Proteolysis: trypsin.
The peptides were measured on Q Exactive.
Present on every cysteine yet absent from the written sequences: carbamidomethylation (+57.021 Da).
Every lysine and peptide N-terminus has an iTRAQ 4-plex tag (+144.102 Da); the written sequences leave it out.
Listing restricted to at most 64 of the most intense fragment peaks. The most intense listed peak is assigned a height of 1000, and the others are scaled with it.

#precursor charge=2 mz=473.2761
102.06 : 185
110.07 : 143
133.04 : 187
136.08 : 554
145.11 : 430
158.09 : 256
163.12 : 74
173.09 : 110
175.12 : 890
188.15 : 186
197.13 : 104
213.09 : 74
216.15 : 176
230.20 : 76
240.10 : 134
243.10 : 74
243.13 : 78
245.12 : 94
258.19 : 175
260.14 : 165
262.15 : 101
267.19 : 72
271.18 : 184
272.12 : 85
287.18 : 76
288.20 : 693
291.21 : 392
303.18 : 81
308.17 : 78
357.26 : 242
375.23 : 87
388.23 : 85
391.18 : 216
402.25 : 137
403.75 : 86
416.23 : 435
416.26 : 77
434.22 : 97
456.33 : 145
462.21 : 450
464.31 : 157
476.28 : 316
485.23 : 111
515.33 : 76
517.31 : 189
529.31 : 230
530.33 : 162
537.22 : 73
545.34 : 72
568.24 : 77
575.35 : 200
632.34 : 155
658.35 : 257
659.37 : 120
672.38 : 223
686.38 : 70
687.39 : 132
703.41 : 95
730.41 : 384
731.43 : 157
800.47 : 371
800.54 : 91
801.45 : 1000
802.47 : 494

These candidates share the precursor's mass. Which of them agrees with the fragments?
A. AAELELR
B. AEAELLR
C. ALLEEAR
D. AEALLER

AAELELR, listed as A.

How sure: high, 99%
What each peak is: 175.12 y1 | 288.20 y2 | 530.33 y4 | 659.37 y5 | 730.41 y6 | 216.15 b1 | 287.18 b2 | 416.23 b3 | 529.31 b4 | 658.35 b5 | 158.09 y1-17 | 271.18 y2-17 | 188.15 a1 | 388.23 a3 | 102.06 Imm-E | 145.11 whole tag